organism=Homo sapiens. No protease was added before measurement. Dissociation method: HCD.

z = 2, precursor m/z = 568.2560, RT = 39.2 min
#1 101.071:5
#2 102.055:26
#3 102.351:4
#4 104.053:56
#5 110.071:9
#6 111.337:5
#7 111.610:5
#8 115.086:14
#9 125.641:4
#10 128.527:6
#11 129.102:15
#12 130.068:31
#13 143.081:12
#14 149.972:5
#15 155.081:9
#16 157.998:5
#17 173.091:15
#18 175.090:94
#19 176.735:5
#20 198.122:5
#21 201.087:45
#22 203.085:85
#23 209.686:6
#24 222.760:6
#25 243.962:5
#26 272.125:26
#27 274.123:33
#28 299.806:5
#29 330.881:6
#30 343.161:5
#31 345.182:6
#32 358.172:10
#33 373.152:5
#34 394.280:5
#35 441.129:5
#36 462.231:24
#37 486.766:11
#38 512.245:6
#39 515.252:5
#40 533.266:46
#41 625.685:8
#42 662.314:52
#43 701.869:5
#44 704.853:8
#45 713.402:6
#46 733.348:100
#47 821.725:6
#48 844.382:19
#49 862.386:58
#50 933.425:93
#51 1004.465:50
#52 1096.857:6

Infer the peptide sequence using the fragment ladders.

Precursor record: m/z 568.2560 | charge 2+ | neutral mass 1134.497 Da.

y series read C-terminus first; origin at water plus a proton (19.018):
y? 462.231: +443.213 = a gap of unknown composition
y? 533.266: +71.035 = A
y? 662.314: +129.048 = E
y? 733.348: +71.034 = A
y? 862.386: +129.038 = E
y? 933.425: +71.039 = A
y? 1004.465: +71.040 = A
Final y -> MH+: 131.04 = M

b series, read from the N-terminus, starting from a proton (1.007):
b2 203.085: +202.078 = a gap that fits A + M, or C + V, or D + S, or T + T (order open)
b3 274.123: +71.038 = A

That gives MAAEAEA[443.213]; these steps do not settle the rest.

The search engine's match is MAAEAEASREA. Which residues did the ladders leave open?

SREA accounts for the 443.213 gap (calc. 443.213).
The whole peptide comes to 1134.498 Da, against 1134.497 measured.

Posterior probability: 0.99
Annotated peaks: 102.055 (imm. E), 104.053 (imm. M), 115.086 (AA-CO internal), 143.081 (AA internal), 175.090 (a2), 201.087 (y2-H2O), 203.085 (b2), 272.125 (AAE internal), 274.123 (b3), 343.161 (AAEA internal), 358.172 (y3-NH3), 462.231 (y4), 515.252 (y5-H2O), 533.266 (y5), 662.314 (y6), 733.348 (y7), 844.382 (y8-H2O), 862.386 (y8), 933.425 (y9), 1004.465 (y10)